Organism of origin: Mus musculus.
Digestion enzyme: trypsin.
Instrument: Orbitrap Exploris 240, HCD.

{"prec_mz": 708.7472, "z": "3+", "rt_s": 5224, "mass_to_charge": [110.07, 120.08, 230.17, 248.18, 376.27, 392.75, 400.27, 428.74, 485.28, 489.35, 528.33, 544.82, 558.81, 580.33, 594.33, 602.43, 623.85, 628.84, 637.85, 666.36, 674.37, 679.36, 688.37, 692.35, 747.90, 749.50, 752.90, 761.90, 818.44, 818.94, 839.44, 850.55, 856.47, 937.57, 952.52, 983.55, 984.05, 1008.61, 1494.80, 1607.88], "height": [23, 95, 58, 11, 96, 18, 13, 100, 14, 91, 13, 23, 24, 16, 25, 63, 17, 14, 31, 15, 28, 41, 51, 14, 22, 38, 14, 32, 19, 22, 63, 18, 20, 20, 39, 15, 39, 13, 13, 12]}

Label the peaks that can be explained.
- y1, 376.27
- y2, 489.35
- y3, 602.43
- y4, 749.50
- y5, 850.55
- y6, 937.57
- y7, 1008.61
- b2, 400.27
- b3, 528.33
- b6, 856.47
- b6++, 428.74
- b7++, 485.28
- b8++, 558.81
- b9++, 594.33
- b10++, 637.85
- b11++, 688.37
- b12++, 761.90
- b13++, 818.44
- b6-NH3, 839.44
- b7-NH3, 952.52
- b10-H2O++, 628.84
- b11-H2O++, 679.36
- b12-H2O++, 752.90
- imm(F), 120.08
- cleaved tag, 230.17
- b13++ M+1, 818.94

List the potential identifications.
[TMT6plex]-GIQRGDLFASTFLIK[TMT6plex] (confidence 99%)

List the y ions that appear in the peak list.
y1, y2, y3, y4, y5, y6 and y7.

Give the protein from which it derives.
Rabankyrin-5 (Ankfy1, Q810B6), residues 296 to 310.

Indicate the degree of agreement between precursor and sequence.
The calculated value is m/z 708.7576, and the resulting error is -14.6 ppm.

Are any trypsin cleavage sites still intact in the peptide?
1 altogether: after R4.